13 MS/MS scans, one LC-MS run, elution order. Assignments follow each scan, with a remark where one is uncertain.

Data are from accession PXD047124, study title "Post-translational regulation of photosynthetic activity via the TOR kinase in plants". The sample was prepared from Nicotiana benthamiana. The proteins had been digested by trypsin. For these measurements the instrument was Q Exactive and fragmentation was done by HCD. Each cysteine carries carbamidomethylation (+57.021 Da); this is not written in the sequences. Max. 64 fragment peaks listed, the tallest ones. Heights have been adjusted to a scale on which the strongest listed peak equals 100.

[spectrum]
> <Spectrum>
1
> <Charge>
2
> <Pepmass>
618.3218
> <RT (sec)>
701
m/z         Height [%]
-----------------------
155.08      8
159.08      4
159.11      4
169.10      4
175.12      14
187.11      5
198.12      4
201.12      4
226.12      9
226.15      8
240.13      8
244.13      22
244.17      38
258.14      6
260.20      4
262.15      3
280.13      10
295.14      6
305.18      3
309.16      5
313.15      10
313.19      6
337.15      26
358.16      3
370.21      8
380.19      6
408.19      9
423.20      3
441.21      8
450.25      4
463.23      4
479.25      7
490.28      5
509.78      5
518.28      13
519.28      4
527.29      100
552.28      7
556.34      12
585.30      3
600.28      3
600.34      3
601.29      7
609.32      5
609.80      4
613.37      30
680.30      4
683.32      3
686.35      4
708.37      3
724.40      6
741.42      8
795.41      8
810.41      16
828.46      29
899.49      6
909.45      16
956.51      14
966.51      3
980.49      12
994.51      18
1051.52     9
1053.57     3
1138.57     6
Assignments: 155.08: a2, 159.08: internal-AS, 169.10: internal-AP, 226.12: internal-APG, 226.15: y2-H2O, 244.17: y2, 280.13: b3, 309.16: a4, 313.15: internal-PGAS, 313.19: internal-PSK, 337.15: b4, 370.21: internal-GPSK, 380.19: a5, 408.19: b5, 441.21: internal-PGASQ, 450.25: y9++, 518.28: y11-H2O++, 527.29: y11++, 556.34: y5, 609.32: prec-H2O++, 609.80: prec-NH3++, 613.37: y6, 680.30: b8, 724.40: y7-NH3, 741.42: y7, 828.46: y8, 899.49: y9, 956.51: y10, 1053.57: y11
Peptide: (pyro)-QAPGASQGPSKPK, secure, 99%
Probable second peptide in the scan: VSAANSRPPNPQ [z=2] - 187.11: b2, 244.13: y2, 258.14: b3, 552.28: y5, 686.35: b7, 795.41: y7, 909.45: y8, 980.49: y9, 994.51: b10, 1051.52: y10

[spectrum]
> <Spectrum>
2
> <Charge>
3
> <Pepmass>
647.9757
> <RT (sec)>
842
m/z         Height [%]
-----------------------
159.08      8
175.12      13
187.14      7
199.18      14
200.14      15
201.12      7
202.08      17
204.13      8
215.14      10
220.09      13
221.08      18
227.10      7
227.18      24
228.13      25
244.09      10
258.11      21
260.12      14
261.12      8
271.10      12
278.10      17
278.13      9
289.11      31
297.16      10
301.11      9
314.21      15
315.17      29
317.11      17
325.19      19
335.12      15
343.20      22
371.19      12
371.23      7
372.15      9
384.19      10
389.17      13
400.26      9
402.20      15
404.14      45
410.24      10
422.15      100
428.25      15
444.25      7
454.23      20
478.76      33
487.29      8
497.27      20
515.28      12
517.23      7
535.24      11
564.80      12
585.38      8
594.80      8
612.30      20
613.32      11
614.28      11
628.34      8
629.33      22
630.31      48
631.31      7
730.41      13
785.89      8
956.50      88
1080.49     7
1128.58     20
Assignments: 301.11: b4, 372.15: b5, 478.76: y9++, 730.41: y7, 785.89: y16++, 956.50: y9
Peptide: GAGDASGAENGVPESGDKPVK, uncertain, 60%

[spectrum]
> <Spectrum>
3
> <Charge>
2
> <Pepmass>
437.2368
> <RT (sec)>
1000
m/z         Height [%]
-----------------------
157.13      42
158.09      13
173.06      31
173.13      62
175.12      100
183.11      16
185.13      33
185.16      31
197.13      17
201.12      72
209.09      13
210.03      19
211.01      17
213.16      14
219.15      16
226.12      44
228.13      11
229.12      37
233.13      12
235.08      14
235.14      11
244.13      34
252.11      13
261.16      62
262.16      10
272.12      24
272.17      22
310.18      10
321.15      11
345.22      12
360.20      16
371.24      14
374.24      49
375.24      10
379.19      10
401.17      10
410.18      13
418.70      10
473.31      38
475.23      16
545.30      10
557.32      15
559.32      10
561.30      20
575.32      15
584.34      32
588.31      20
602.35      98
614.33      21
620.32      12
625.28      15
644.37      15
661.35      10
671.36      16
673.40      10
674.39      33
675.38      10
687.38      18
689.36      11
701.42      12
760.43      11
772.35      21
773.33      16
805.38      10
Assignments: 173.06: b2, 244.13: a3, 261.16: y2, 272.12: b3, 374.24: y3, 401.17: b4, 473.31: y4, 584.34: y5-H2O, 602.35: y5, 701.42: y6
Peptide: DGVEVLNK, secure, 99%

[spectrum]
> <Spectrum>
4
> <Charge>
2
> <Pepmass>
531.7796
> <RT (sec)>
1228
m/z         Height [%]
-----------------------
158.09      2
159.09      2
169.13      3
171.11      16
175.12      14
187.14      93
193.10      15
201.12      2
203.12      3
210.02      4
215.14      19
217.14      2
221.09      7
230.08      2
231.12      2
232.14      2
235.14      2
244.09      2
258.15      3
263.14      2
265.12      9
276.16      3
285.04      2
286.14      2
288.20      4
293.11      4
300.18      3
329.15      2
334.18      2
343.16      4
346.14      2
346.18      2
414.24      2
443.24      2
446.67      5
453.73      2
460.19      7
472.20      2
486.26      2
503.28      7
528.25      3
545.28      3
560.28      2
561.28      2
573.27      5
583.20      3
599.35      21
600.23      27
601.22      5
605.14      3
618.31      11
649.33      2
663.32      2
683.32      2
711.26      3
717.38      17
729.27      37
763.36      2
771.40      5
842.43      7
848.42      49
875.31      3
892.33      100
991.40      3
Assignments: 187.14: a2, 215.14: b2, 258.15: y2-H2O, 276.16: y2, 329.15: internal-VDN, 343.16: internal-DNI, 346.14: internal-MVD, 346.18: b3, 460.19: internal-MVDN, 472.20: internal-DNIE, 486.26: y4-NH3, 503.28: y4, 560.28: b5, 618.31: y5, 717.38: y6, 848.42: y7
Peptide: TIMVDNIEK, secure, 99%

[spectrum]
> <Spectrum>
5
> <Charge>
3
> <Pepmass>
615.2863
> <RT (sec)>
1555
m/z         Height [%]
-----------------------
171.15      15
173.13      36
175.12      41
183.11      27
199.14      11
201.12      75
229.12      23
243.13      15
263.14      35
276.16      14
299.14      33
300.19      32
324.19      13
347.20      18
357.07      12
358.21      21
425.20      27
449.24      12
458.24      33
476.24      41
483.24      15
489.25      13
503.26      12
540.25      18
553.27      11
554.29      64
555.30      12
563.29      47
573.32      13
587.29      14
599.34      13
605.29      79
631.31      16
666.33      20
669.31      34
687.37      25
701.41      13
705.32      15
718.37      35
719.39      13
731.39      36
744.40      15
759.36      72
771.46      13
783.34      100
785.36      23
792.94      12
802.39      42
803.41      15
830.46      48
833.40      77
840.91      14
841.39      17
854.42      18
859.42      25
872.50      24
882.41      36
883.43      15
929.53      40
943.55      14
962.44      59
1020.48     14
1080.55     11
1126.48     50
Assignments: 175.12: y1, 347.20: y3, 476.24: y4, 540.25: b4, 605.29: y5, 718.37: y6, 783.34: b6, 833.40: y7, 882.41: b7, 962.44: y8, 1126.48: b9
Peptide: RYYGENVEDIEEATR, secure, 99%

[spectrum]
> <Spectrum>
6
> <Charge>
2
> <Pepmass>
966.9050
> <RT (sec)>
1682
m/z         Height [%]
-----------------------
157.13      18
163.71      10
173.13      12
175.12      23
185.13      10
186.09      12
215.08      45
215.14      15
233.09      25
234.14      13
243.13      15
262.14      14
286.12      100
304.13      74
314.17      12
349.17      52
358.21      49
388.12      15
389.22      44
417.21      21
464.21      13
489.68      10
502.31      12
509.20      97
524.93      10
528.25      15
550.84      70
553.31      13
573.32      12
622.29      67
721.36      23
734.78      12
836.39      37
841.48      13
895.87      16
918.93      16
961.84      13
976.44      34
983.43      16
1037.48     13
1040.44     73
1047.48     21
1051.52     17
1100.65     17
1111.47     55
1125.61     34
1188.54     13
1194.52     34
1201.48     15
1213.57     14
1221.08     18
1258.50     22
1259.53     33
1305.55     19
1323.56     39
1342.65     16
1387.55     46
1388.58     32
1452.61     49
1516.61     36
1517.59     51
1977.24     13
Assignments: 157.13: internal-AI-CO, 185.13: internal-AI, 215.08: b2-H2O, 215.14: internal-IE-CO, 233.09: b2, 243.13: internal-IE, 262.14: y2, 286.12: b3-H2O, 304.13: b3, 314.17: internal-AIE, 349.17: y3, 389.22: a4, 417.21: b4, 509.20: y4, 528.25: b5-H2O, 622.29: y5, 721.36: y6, 836.39: y7, 976.44: y9-CH4SO, 983.43: y8, 1040.44: y9, 1047.48: y10-CH4SO, 1111.47: y10, 1194.52: y11-CH4SO, 1258.50: y11, 1323.56: y12-CH4SO, 1387.55: y12, 1516.61: y13
Peptide: MTAIEEM(ox)AGM(ox)DVLCSDK, secure, 99%

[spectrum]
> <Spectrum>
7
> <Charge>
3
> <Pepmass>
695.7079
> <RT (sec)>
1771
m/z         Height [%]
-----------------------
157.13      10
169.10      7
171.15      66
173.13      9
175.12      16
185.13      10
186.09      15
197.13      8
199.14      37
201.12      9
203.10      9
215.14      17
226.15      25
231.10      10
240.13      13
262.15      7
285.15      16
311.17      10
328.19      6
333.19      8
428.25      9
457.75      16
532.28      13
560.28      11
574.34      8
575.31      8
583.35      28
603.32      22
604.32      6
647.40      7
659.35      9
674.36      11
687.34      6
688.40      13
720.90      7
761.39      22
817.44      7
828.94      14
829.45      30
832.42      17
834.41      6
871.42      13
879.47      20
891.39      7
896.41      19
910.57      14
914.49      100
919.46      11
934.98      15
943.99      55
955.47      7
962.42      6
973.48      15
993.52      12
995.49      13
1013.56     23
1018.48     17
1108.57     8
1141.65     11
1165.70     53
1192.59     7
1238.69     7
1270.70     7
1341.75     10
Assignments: 171.15: a2, 175.12: y1, 197.13: internal-VP, 199.14: b2, 203.10: internal-ET-CO, 231.10: internal-ET, 262.15: y2, 328.19: b3, 333.19: y3, 428.25: internal-VAEK, 457.75: y8++, 575.31: y5, 688.40: y6, 720.90: y13++, 817.44: y7, 828.94: y15++, 879.47: y16++, 914.49: y8, 934.98: y17-H2O++, 943.99: y17++, 993.52: y18++, 1013.56: y9, 1141.65: y10, 1270.70: y11, 1341.75: y12
Peptide: VVETSEVAEKVPELEIASR, secure, 99%
Probable second peptide in the scan: ALAGDKDEAFFSASAAAQASR [z=3] - 185.13: b2, 532.28: y5, 603.32: y6, 674.36: y7, 761.39: y8, 832.42: y9, 871.42: b9, 919.46: y10, 1018.48: b10

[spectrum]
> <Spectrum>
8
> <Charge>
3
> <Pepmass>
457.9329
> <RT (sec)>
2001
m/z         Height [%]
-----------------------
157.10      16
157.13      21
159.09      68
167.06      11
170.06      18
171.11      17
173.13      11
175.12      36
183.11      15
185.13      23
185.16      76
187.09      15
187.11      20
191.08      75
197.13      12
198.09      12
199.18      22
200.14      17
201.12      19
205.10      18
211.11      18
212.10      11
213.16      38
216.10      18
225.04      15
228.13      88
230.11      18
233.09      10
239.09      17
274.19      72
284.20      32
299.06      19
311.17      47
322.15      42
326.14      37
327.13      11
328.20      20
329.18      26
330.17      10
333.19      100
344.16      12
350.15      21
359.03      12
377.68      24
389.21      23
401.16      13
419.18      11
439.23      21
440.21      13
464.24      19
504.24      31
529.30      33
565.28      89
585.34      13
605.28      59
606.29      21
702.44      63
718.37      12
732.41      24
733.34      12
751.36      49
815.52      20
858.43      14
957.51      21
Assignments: 157.13: a2, 175.12: y1, 185.13: b2, 274.19: y2, 284.20: b3, 389.21: y3, 504.24: y4, 585.34: y11-H2O++, 605.28: y5, 718.37: y6, 858.43: y8-H2O, 957.51: y9-H2O
Peptide: IAVIVGTITDDVR, secure, 99%

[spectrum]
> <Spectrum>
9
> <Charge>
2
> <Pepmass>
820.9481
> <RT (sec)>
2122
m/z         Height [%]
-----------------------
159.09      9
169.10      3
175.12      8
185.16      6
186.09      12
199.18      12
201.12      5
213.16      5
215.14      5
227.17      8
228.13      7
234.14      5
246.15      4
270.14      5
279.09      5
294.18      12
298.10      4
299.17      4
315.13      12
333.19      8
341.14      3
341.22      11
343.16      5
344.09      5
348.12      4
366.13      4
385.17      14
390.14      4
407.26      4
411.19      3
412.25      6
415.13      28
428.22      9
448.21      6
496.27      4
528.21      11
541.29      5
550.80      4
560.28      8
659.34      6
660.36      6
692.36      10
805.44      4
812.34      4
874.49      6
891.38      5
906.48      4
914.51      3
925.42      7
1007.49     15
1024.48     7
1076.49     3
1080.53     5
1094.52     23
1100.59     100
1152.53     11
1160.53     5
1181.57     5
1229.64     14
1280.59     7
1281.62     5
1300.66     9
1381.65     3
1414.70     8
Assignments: 175.12: y1, 199.18: a2, 227.17: b2, 299.17: internal-LNA, 315.13: internal-NAE, 333.19: y3, 341.22: b3, 412.25: b4, 448.21: y4, 541.29: b5, 550.80: y10++, 660.36: y6, 874.49: y8, 1100.59: y10, 1229.64: y11, 1300.66: y12, 1414.70: y13
Peptide: LLNAEPETILVDASR, secure, 99%

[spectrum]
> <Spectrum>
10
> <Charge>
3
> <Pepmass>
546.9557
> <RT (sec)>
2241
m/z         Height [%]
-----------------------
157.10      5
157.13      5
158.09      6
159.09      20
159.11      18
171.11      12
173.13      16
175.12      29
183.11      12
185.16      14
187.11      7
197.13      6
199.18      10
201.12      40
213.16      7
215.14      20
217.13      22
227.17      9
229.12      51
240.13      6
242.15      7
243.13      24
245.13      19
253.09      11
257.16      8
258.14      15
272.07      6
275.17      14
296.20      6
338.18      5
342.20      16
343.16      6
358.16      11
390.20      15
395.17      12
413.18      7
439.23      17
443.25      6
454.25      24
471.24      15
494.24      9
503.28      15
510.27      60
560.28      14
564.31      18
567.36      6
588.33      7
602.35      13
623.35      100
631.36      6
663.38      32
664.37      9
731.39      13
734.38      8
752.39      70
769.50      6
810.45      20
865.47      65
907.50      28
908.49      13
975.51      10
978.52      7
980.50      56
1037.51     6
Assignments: 171.11: b2, 257.16: y2-H2O, 258.14: y2-NH3, 275.17: y2, 390.20: y3, 503.28: y4, 560.28: b10-NH3++, 602.35: y5, 731.39: y6, 975.51: y8, 1037.51: b9
Peptide: GILQHDPFEVLDQK, probable, 90%

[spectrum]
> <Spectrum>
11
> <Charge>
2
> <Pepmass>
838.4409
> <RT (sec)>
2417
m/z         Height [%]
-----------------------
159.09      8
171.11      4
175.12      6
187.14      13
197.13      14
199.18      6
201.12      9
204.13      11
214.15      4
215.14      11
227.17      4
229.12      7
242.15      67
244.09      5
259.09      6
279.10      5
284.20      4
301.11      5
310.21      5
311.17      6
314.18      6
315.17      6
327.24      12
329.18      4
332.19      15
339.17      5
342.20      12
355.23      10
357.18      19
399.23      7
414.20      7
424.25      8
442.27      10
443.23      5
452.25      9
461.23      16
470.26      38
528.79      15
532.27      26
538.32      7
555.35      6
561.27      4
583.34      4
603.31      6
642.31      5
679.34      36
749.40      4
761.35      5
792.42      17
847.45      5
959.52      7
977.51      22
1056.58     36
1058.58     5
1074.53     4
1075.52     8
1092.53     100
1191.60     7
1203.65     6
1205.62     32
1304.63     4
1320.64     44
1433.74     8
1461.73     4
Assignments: 175.12: y1, 187.14: a2, 197.13: b2-H2O, 215.14: b2, 528.79: y10++, 749.40: y7, 959.52: y9, 1056.58: y10, 1203.65: y11, 1461.73: y13
Peptide: TIEEFPPIVFAGEAR, probable, 90%

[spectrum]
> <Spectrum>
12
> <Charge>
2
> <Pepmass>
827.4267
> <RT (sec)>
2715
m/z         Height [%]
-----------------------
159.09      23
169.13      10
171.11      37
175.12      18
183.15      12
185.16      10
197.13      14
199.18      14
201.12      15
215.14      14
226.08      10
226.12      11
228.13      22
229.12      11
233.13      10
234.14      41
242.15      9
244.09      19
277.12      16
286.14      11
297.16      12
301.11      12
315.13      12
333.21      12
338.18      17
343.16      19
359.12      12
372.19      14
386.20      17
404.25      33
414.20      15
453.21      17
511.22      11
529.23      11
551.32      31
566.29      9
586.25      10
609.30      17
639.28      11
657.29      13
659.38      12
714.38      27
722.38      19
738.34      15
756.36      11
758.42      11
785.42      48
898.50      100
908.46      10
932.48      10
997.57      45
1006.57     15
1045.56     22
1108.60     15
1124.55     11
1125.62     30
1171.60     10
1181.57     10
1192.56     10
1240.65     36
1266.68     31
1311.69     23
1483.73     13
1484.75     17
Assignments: 171.11: b2, 228.13: b3, 234.14: y2, 244.09: internal-DQ, 286.14: internal-LGD, 315.13: internal-ADQ, 333.21: y3, 343.16: b4, 359.12: internal-GDAD, 386.20: a5, 404.25: y4, 414.20: b5, 453.21: internal-AYFA, 511.22: b6-H2O, 529.23: b6, 551.32: y5, 639.28: b7-H2O, 657.29: b7, 714.38: y6, 738.34: b8-H2O, 756.36: b8, 785.42: y7, 898.50: y8, 997.57: y9, 1108.60: y10-NH3, 1125.62: y10, 1240.65: y11, 1311.69: y12, 1483.73: y14
Peptide: GLGDADQVLAYFAVSK, secure, 99%

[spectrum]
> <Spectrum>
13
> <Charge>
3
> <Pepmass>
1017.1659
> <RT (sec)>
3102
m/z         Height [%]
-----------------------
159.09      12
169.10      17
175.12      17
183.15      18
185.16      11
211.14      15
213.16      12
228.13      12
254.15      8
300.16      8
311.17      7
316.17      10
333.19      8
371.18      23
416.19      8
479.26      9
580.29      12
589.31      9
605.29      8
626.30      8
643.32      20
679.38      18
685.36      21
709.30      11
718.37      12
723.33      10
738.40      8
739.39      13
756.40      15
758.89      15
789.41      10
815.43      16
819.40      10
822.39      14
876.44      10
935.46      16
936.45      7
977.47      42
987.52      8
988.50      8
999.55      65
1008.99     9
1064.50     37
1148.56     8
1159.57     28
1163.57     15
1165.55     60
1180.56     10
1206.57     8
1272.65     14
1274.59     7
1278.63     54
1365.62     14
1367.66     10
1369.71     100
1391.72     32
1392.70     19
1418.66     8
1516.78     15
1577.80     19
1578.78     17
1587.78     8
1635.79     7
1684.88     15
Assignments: 175.12: y1, 316.17: internal-PAF, 371.18: internal-PLC, 580.29: y10++, 605.29: y5, 685.36: y12++, 718.37: y6, 758.89: y13++, 789.41: y7, 815.43: b7, 987.52: b9, 999.55: y9, 1159.57: y10, 1272.65: y11, 1365.62: b12, 1369.71: y12, 1516.78: y13, 1684.88: y15
Peptide: YVDPLNLTAM(ox)ACPAFPLCPLAITEAER, probable, 90%
Probable second peptide in the scan: INTQWLLTSGTTEANAWK [z=2] - 228.13: b2, 333.19: y2, 589.31: y5, 643.32: b5, 756.40: b6, 819.40: y7, 977.47: y9, 1064.50: y10, 1165.55: y11, 1278.63: y12, 1391.72: y13, 1577.80: y14